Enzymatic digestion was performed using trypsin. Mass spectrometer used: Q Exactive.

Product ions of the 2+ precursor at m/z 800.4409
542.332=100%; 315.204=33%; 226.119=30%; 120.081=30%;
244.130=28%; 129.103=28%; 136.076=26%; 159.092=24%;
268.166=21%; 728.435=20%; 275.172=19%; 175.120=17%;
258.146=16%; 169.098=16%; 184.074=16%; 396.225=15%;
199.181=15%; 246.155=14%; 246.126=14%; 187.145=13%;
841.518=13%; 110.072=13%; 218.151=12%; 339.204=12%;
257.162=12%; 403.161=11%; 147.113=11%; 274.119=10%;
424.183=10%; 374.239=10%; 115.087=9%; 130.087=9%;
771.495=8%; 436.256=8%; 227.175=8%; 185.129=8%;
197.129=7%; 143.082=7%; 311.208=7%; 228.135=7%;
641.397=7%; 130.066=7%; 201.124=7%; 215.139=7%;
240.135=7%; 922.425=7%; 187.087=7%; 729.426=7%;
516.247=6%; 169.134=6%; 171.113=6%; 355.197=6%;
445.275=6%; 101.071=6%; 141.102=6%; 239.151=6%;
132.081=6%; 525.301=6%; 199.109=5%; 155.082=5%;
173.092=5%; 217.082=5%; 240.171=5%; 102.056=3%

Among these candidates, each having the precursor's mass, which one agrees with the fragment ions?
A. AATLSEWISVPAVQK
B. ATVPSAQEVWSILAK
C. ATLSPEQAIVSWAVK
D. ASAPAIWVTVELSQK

The answer is A. How many b and y ions match? 10 for A, 3 for B, 2 for C and 2 for D.

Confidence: 0.99
Marked peaks: y1+ 147.113 | y2+ 275.172 | y3+ 374.239 | y4+ 445.275 | y5+ 542.332 | y6+ 641.397 | y7+ 728.435 | y8+ 841.518 | b2+ 143.082 | b3+ 244.130 | y1-H2O+ 129.103 | y1-NH3+ 130.087 | y2-H2O+ 257.162 | y2-NH3+ 258.146 | y5-NH3+ 525.301 | b3-H2O+ 226.119 | b4-H2O+ 339.204 | a2+ 115.087 | int VPA 268.166 | int SVPA 355.197 | int PAVQ 396.225 | int SEW 403.161 | int LSEW 516.247 | Q immonium 101.071 | E immonium 102.056 | W immonium 159.092